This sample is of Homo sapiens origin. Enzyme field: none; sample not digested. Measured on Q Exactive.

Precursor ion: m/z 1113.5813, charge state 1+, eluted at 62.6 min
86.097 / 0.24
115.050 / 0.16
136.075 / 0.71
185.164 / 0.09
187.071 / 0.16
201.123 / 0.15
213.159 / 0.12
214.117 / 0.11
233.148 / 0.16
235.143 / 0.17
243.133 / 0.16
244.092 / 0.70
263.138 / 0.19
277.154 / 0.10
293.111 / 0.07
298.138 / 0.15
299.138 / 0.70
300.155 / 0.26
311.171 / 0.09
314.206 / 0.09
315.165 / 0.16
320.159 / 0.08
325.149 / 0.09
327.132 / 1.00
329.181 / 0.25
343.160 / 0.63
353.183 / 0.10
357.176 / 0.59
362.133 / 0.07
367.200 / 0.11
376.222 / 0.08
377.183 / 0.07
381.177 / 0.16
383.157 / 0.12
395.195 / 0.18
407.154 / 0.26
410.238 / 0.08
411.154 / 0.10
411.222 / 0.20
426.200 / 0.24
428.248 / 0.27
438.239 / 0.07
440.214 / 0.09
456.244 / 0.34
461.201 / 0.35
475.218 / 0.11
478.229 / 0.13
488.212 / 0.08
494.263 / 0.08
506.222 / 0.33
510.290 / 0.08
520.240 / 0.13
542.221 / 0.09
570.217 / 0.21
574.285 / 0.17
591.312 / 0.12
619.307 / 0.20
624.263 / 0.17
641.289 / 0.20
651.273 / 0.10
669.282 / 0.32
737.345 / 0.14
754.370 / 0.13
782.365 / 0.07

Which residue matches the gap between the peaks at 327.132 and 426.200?
Subtraction gives 99.068, which matches the residue mass of valine (V) (99.068).

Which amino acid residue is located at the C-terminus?
Leucine or isoleucine, written L/I.

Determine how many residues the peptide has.
Residue count: 10.

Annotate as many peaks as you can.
{"233.15": "y2", "327.13": "b2", "426.20": "b3", "669.28": "b6", "782.37": "b7", "314.21": "y3-H2O", "651.27": "b6-H2O", "299.14": "a2", "641.29": "a6", "754.37": "a7", "214.12": "VGG internal", "244.09": "GGE internal", "300.16": "GEI internal", "320.16": "YVG internal", "343.16": "VGGE internal", "357.18": "GGEI internal", "377.18": "YVGG internal", "86.10": "imm. L/I", "136.08": "imm. Y"}

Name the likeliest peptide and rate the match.
YYVGGEIVTI
Confidence: confident

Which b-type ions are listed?
b2, b3, b6 and b7.